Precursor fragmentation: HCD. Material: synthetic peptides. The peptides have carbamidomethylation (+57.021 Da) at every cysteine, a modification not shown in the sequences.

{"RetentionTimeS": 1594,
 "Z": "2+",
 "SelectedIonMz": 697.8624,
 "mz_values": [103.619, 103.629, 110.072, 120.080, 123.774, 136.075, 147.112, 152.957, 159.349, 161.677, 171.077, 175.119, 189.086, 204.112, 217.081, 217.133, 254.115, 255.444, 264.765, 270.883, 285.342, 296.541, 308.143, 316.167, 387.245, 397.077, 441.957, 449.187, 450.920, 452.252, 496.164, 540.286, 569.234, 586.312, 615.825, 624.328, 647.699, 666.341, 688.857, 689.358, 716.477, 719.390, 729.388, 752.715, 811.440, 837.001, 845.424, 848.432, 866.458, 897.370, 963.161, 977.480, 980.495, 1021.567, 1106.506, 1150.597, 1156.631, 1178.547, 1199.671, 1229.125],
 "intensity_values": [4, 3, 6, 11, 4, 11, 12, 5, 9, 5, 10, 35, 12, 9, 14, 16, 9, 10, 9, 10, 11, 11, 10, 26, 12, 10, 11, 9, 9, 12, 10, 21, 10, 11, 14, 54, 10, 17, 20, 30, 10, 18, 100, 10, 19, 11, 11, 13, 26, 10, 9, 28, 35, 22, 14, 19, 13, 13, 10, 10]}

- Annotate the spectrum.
  110.072 Imm-H; 120.080 Imm-F; 175.119 y1; 217.133 a2; 316.167 b3; 540.286 y9^2; 615.825 y11-NH3^2; 624.328 y11^2; 666.341 b6; 688.857 precursor-H2O^2; 689.358 precursor-NH3^2; 729.388 y6; 848.432 y7-H2O; 866.458 y7; 980.495 y8; 1150.597 y10

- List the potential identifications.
  FPAVNHPQSLER, 0.99

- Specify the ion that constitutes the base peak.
  m/z 729.388, ion y6, the last 6 residues (PQSLER), charge 1+.

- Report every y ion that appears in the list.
  y1, y6, y7, y8, y9, y10 and y11.